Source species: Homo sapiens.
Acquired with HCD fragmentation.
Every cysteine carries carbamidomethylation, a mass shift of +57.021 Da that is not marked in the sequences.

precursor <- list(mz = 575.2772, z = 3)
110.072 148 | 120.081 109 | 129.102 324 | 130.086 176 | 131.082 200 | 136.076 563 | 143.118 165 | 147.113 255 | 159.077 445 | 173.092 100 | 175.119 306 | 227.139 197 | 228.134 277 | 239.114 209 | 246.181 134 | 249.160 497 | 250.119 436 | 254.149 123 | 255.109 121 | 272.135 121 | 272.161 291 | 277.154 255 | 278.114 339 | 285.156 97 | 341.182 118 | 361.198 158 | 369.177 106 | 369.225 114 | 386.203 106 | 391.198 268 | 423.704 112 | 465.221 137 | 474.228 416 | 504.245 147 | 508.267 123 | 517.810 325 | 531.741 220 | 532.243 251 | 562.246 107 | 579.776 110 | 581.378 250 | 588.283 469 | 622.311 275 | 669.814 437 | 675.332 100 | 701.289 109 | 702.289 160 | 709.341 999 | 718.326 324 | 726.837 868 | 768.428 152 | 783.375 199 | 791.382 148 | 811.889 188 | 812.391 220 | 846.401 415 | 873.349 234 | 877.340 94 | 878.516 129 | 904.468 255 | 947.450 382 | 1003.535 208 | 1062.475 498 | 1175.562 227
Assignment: TGINYLDTHSNFWR
Probability correct: 0.99
Modified residues: none; Molecular formula: C78H110N22O23; Share of listed intensity explained: 74%; Bond coverage: 13 of 13; Protein's organism: Homo sapiens; Measured neutral mass: 1722.810 Da; Order taken from the database: none
Fragment ions:
* 175.119 = y1
* 361.198 = y2
* 508.267 = y3
* 622.311 = y4
* 709.341 = y5
* 846.401 = y6
* 423.704 = y6²⁺
* 947.450 = y7
* 474.228 = y7²⁺
* 1062.475 = y8
* 531.741 = y8²⁺
* 1175.562 = y9
* 588.283 = y9²⁺
* 669.814 = y10²⁺
* 726.837 = y11²⁺
* 783.375 = y12²⁺
* 811.889 = y13²⁺
* 159.077 = b2
* 272.161 = b3
* 386.203 = b4
* 465.221 = y7-H2O²⁺
* 579.776 = y9-NH3²⁺
* 718.326 = y11-NH3²⁺
* 254.149 = b3-H2O
* 369.177 = b4-NH3
* 532.243 = b5-NH3
* 131.082 = a2
* 228.134 = int(IN)
* 239.114 = int(TH)
* 249.160 = int(YL-CO)
* 250.119 = int(NY-CO)
* 277.154 = int(YL)
* 278.114 = int(NY)
* 285.156 = int(GIN)
* 391.198 = int(INY)
* 110.072 = imm. H
* 120.081 = imm. F
* 136.076 = imm. Y
* 812.391 = y13²⁺+i